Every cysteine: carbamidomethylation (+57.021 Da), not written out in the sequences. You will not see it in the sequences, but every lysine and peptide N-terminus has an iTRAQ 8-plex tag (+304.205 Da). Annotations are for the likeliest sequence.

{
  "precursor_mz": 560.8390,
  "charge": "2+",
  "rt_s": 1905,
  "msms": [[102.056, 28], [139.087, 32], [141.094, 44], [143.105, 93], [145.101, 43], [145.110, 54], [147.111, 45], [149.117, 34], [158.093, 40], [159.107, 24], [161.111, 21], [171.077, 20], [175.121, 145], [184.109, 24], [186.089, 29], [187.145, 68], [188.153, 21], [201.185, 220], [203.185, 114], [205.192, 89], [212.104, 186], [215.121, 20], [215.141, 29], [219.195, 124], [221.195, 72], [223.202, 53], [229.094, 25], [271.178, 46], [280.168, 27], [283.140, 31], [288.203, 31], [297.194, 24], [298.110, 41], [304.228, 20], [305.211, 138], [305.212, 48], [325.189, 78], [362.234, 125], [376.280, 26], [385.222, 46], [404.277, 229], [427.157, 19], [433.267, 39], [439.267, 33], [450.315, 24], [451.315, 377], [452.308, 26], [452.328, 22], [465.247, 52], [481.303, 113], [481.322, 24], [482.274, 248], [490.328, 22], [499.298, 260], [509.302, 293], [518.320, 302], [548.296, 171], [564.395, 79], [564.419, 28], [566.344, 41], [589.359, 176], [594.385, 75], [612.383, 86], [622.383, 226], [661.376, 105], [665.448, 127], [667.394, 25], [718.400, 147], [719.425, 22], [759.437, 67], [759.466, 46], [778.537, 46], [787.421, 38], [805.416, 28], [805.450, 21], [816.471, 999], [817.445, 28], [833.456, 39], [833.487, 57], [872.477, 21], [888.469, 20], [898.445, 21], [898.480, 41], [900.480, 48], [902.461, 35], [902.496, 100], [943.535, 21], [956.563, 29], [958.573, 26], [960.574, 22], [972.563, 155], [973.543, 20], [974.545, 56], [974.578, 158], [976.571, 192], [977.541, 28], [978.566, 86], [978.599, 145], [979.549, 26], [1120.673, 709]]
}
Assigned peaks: 175.121 y(1)+ +R | 288.203 y(2)+ +I | 499.298 y(4)+ +PN | 612.383 y(5)+ +I | 362.234 b(1)+ +G | 509.302 b(2)+ +F | 622.383 b(3)+ +I | 833.487 b(5)+ +PN | 158.093 y(1)-NH3+ | 271.178 y(2)-NH3+ | 385.222 y(3)-NH3+ | 482.274 y(4)-NH3+ | 481.303 a(2)+ | 594.385 a(3)+ | 1120.673 p+ | 325.189 internal-IPN | 305.212 whole tag
Assignment: GFIPNIR
Est. probability: 95%
Modified residues: only the fixed ones | Formula: C45[13C]7H85N14[15N]O12 | Calculated mass: 1119.6707 Da | Explained intensity: 29% | Backbone bonds with an ion: 5 of 6 | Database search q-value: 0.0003 | Precursor neutral mass: 1119.663 Da | Order not fixed by the main ion series: P4-N5

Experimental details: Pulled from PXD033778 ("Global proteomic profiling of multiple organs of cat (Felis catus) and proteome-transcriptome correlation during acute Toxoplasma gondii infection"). The analysed material came from Felis catus. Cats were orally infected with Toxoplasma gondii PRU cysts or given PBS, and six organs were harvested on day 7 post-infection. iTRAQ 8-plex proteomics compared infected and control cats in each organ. The sample: time: 7 days post-infection. Protease used: trypsin. The experiment used TripleTOF 5600 as its mass spectrometer.